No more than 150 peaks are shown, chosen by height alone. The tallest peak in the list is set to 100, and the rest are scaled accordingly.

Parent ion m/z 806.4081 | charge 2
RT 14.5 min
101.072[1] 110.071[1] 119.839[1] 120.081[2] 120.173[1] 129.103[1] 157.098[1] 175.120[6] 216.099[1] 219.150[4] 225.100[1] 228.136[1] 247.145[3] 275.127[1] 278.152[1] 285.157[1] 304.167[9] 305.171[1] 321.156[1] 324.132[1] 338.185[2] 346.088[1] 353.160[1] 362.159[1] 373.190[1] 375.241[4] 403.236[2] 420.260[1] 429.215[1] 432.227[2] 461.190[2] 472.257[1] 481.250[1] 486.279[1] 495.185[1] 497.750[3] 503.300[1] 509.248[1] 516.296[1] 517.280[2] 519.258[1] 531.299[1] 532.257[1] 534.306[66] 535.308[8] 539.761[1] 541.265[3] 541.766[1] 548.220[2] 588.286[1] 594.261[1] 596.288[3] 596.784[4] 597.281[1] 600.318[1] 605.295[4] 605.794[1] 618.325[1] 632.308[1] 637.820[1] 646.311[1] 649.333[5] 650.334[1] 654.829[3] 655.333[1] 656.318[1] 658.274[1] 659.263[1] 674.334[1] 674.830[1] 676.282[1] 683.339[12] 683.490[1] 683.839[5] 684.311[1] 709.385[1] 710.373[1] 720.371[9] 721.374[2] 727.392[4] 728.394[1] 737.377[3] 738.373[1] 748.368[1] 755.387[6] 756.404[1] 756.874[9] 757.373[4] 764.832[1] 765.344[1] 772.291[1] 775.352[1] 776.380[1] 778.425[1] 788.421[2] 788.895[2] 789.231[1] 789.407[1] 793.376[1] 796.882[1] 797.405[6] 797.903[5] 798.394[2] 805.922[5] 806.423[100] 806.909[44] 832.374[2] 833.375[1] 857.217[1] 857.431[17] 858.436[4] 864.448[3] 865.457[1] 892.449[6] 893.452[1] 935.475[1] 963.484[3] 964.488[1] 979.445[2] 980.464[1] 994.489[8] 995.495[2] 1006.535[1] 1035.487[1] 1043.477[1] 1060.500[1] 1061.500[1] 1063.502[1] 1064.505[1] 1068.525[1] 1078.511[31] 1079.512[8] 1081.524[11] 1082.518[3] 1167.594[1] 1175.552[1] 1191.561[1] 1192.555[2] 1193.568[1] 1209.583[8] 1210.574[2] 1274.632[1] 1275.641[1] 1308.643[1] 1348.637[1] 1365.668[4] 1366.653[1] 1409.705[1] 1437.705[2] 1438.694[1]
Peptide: VFGVQSHHADPVYR
Probability correct: 99%
Other possibilities: none found
Chemical formula: C73H106N22O20
Theoretical neutral mass: 1610.7954 Da
Mass error: +3.9 ppm
Explained intensity: 65%
Protein: Threonine synthase (thrC, Q726E3)
Location: 283-296
Taxon: Nitratidesulfovibrio vulgaris
Observed mass: 1610.802 Da
Residues whose order the peaks leave open: none
Marked peaks:
101.072 → Q immonium
110.071 → H immonium
120.081 → F immonium
129.103 → int GV-CO
157.098 → int GV
175.120 → y1
216.099 → int QS
219.150 → a2
225.100 → int SH
228.136 → int VQ
247.145 → b2
275.127 → int HH
285.157 → int GVQ
304.167 → b3
305.171 → b3 13C
321.156 → y2-NH3
324.132 → int HAD
338.185 → y2
353.160 → int QSH
362.159 → int SHH
375.241 → a4
403.236 → b4
429.215 → y7(2+)
432.227 → int FGVQ
461.190 → int HHAD
497.750 → y8(2+)
503.300 → a5
516.296 → y4-H2O
517.280 → y4-NH3
531.299 → b5
532.257 → y9-H2O(2+)
534.306 → y4
535.308 → y4 13C
539.761 → b10(2+)
541.265 → y9(2+)
541.766 → y9(2+) 13C
588.286 → b11(2+)
596.288 → y10-H2O(2+)
596.784 → y10-NH3(2+)
597.281 → y10-NH3(2+) 13C
600.318 → b6-H2O
605.295 → y10(2+)
605.794 → y10(2+) 13C
618.325 → b6
632.308 → y5-NH3
637.820 → b12(2+)
646.311 → y11-NH3(2+)
649.333 → y5
650.334 → y5 13C
654.829 → y11(2+)
655.333 → y11(2+) 13C
674.334 → y12-H2O(2+)
674.830 → y12-H2O(2+) 13C
683.339 → y12(2+)
683.839 → y12(2+) 13C
720.371 → y6
721.374 → y6 13C
727.392 → a7
728.394 → a7 13C
737.377 → b7-H2O
738.373 → b7-H2O 13C
748.368 → y13-NH3(2+)
755.387 → b7
756.874 → y13(2+)
757.373 → y13(2+) 13C
797.405 → prec-H2O(2+)
797.903 → prec-H2O(2+) 13C
857.431 → y7
858.436 → y7 13C
864.448 → a8
865.457 → a8 13C
892.449 → b8
893.452 → b8 13C
963.484 → b9
964.488 → b9 13C
994.489 → y8
995.495 → y8 13C
1060.500 → b10-H2O
1061.500 → b10-H2O 13C
1063.502 → y9-H2O
1064.505 → y9-H2O 13C
1078.511 → b10
1079.512 → b10 13C
1081.524 → y9
1082.518 → y9 13C
1191.561 → y10-H2O
1192.555 → y10-NH3
1193.568 → y10-NH3 13C
1209.583 → y10
1274.632 → b12
1275.641 → b12 13C
1308.643 → y11
1348.637 → y12-NH3
1365.668 → y12
1409.705 → a13
1437.705 → b13

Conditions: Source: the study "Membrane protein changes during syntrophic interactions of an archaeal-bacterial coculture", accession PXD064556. Species listed for the study: Nitratidesulfovibrio vulgaris str. Hildenborough and Methanococcus maripaludis S2. Sample details: material: whole cells; medium: CCMA medium, anaerobic, 37 °C; time: stationary phase. Proteins were subjected to digestion with trypsin. Acquisition details: instrument Orbitrap Exploris 480, fragmentation HCD.